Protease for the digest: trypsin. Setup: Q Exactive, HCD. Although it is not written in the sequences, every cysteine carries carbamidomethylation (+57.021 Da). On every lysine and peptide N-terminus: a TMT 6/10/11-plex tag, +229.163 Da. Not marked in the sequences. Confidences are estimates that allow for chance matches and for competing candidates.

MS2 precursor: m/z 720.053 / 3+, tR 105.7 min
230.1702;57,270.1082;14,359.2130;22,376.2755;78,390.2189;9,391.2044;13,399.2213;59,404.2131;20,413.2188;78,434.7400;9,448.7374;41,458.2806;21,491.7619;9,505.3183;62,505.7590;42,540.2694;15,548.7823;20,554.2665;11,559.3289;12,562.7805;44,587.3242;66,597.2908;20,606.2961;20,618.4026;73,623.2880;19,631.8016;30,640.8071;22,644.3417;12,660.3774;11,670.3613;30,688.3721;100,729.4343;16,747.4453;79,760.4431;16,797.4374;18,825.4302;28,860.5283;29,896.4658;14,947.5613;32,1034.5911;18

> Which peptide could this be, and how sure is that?
EVETHANNSSIELEK
Conf.: confident

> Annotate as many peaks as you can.
688.3721 (b4), 747.4453 (y4), 376.2755 (y1), 413.2188 (b5^2+), 618.4026 (y3), 587.3242 (b3), 505.3183 (y2), 230.1702 (cleaved tag), 562.7805 (b8^2+), 505.7590 (b7^2+), 448.7374 (b6^2+), 947.5613 (y6), 670.3613 (b4-H2O), 860.5283 (y5), 825.4302 (b5), 640.8071 (b10-H2O^2+), 359.2130 (b1), 458.2806 (b2), 606.2961 (b9^2+), 404.2131 (b5-H2O^2+), 597.2908 (b9-H2O^2+), 1034.5911 (y7), 797.4374 (a5), 729.4343 (y4-H2O), 896.4658 (b6), 559.3289 (a3), 660.3774 (a4), 554.2665 (b8-NH3^2+)

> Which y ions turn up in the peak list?
y1, y2, y3, y4, y5, y6 and y7.

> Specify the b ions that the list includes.
b1, b2, b3, b4, b5, b6, b7, b8 and b9.

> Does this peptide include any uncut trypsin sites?
There are none.